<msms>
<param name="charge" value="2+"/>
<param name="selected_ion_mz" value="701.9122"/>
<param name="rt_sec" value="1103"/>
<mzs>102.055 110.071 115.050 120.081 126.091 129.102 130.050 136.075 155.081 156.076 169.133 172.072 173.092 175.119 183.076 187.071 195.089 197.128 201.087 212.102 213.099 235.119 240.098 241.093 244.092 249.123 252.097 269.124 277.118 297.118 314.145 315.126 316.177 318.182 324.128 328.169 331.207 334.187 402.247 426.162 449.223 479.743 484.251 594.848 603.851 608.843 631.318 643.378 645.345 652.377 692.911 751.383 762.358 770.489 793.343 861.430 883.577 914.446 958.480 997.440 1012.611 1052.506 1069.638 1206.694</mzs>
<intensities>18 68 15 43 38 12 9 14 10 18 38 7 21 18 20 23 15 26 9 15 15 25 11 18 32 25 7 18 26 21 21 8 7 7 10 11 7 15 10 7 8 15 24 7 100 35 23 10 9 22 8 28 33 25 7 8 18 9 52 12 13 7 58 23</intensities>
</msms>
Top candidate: VPHGEIGK(+42.01)VIGVR [almost certain, 99%]
Mods: acetylation on K8
Chemical formula: C63H107N19O17
Theoretical neutral mass: 1401.8092 Da
Precursor mass error: +0.4 ppm
Matched intensity: 40%
Bond coverage: 8 of 12
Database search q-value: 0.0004
Source protein: DNA-directed RNA polymerase subunit beta (rpoB, Q9L0L0)
Location: 825-837
Precursor neutral mass: 1401.810 Da
Order not shown by the fragments: G7-I10, G11-V12
Labelled peaks:
y11++: 603.85
imm. H: 110.07
y10: 1069.64
a2: 169.13
imm. K(ac)-NH3: 126.09
b2: 197.13
y7: 770.49
y11: 1206.69
y12++: 652.38
imm. E: 102.06
y1: 175.12
y8: 883.58
b3: 334.19
y9: 1012.61
internal HGE: 324.13
prec-H2O++: 692.91
y3: 331.21
y11-H2O++: 594.85
b3-H2O: 316.18

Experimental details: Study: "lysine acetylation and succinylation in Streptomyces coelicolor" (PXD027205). Sample species: Streptomyces coelicolor. Sample details: strain: M145; material: mycelium cells; medium: TSB with 50 mM glucose; time: log phase, 2 days. The peptides come from proteins digested with trypsin. Instrument: Q Exactive HF-X; fragmentation: HCD.